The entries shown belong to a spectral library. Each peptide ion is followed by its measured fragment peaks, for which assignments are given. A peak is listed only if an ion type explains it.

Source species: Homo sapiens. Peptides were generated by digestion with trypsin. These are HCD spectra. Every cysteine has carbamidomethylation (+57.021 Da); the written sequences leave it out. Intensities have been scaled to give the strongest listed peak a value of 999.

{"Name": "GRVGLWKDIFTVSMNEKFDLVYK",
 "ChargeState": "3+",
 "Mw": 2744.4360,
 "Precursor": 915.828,
 "mz_array": [120.082,129.103,130.087,136.076,147.114,201.124,292.167,310.178,409.246,456.759,483.307,513.301,522.333,637.360,669.387,677.889,686.894,784.428,797.484,910.156,912.514,917.468,1025.592,1041.569,1112.575,1155.611,1169.114,1169.615,1218.658,1219.151,1286.659,1372.779,1373.690,1472.756,1473.753],
 "intensity_array": [200,381,161,236,342,152,136,999,161,362,237,189,237,226,469,168,178,224,222,338,654,207,178,149,212,338,156,273,264,483,207,140,475,138,165],
 "ann": ["immonium F","y1-H2O","y1-NH3","immonium Y","y1","internal-TV","y2-H2O","y2","y3","b8++","b5","b9++","y4","y5","b6","b12-H2O++","b12++","y6","b7","parent-NH3+++","b8","b16++","b9","y8","b19++","y9","b20++","b20++ isotope","b21++","b21++ isotope","y10","b12","y11","y12","y12 isotope"]}
Estimated probability: 0.99